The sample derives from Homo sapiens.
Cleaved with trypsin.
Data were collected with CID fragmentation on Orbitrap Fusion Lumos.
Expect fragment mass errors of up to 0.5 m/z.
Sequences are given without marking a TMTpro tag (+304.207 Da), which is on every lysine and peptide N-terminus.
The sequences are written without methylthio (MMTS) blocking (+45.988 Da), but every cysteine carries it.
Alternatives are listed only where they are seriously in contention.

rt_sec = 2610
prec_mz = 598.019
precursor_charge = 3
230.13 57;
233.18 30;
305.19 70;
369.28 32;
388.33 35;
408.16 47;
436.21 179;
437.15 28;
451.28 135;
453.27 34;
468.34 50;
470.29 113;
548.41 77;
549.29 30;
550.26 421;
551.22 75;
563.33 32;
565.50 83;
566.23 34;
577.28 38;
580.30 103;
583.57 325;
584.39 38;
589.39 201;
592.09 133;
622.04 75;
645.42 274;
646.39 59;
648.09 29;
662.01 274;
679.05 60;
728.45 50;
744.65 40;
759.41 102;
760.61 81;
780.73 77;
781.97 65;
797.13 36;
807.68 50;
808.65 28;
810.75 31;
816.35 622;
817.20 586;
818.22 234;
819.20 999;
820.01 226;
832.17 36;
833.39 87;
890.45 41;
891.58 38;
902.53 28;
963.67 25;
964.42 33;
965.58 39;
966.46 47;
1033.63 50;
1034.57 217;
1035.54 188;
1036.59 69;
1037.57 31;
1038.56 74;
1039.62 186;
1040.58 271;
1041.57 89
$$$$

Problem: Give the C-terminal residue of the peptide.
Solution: R, that is, arginine.

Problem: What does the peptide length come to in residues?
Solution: A total of 11 residues.

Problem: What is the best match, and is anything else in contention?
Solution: MNPSGVKPTPR
Est. probability: 98%

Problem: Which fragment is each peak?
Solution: 550.26 -> b2, 662.01 -> b7++, 436.21 -> b1, 592.09 -> precursor-H2O+++, 470.29 -> y4, 622.04 -> y9++, 551.22 -> b2 isotope, 679.05 -> y10++, 408.16 -> a1, 890.45 -> b6, 437.15 -> b1 isotope, 902.53 -> y5

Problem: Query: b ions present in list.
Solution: b1, b2, b6 and b7.

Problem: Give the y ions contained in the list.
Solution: y4, y5, y9 and y10.

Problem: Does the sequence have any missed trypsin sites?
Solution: No.

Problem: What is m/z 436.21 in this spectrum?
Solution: Ion: b1. m/z: 436.21. Corresponds to the first residue (M), charge 1+.